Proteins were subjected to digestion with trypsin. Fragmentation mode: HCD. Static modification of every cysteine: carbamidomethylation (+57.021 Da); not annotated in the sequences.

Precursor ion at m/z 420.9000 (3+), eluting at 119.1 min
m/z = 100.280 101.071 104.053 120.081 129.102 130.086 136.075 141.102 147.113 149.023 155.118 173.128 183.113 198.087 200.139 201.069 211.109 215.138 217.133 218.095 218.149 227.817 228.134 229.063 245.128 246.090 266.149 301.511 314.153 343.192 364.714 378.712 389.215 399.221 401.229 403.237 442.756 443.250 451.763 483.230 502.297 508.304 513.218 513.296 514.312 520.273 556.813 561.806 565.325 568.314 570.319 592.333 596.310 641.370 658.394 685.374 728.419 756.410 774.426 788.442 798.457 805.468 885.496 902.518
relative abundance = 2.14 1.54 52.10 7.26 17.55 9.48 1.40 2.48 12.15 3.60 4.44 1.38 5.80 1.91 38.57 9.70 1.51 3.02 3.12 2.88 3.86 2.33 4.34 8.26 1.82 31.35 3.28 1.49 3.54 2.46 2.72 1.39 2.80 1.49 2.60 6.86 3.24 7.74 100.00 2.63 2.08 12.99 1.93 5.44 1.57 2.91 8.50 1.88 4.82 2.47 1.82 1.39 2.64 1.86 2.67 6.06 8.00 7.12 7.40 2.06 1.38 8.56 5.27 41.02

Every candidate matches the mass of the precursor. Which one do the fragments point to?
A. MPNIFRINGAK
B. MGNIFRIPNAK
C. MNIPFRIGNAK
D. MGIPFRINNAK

Candidate C, MNIPFRIGNAK.

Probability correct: 99%
Fragment annotation:
451.763	y8²⁺
104.053	imm M
902.518	y8
200.139	y2-H2O
246.090	b2
129.102	y1-H2O
508.304	y9²⁺
147.113	y1
130.086	y1-NH3
805.468	y7
556.813	y10-NH3²⁺
229.063	b2-NH3
443.250	y8-NH3²⁺
120.081	imm F
403.237	y7²⁺
685.374	internal PFRIGN
885.496	y8-NH3
565.325	y10²⁺
228.134	internal NI
218.149	y2
217.133	internal PF-CO
218.095	a2
389.215	y4
658.394	y6
401.229	internal PFR
502.297	y5
788.442	y7-NH3
641.370	y6-NH3
245.128	internal PF
514.312	internal IPFR
301.511	y8³⁺